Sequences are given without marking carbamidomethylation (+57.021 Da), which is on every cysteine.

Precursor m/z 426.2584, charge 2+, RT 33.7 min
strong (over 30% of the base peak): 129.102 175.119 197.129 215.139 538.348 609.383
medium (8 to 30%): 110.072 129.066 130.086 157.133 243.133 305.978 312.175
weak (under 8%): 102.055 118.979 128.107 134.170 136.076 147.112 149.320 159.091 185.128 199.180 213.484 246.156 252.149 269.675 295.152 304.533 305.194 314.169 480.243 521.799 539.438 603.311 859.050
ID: EIAILHR
Certainty: fairly confident, 90%
PTMs: none; Precursor mass error: -0.3 ppm; Explained intensity: 67%; Cleavages seen: 4 of 6; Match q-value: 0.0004
Fragment ions: 102.055 = a1 | 110.072 = Imm-H | 157.133 = internal-IA-CO | 175.119 = y1 | 185.128 = internal-IA | 215.139 = a2 | 243.133 = b2 | 269.675 = y4²⁺ | 295.152 = y2-NH3 | 305.194 = y5²⁺ | 312.175 = y2 | 314.169 = b3 | 538.348 = y4 | 609.383 = y5

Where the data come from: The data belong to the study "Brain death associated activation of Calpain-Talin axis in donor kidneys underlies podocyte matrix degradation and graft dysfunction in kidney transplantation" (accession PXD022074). Biological source: Homo sapiens. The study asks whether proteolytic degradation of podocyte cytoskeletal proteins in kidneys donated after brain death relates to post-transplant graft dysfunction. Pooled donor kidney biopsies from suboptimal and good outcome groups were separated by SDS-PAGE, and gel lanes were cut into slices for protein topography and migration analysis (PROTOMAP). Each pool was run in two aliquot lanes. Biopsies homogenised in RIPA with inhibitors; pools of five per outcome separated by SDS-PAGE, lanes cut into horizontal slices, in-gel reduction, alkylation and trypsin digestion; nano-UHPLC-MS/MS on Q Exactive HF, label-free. Conditions of this sample: run type: fraction series; material: kidney cortex biopsy, pooled; fraction: gel slice 09. Protein digestion was performed with trypsin. Instrument used: Q Exactive HF.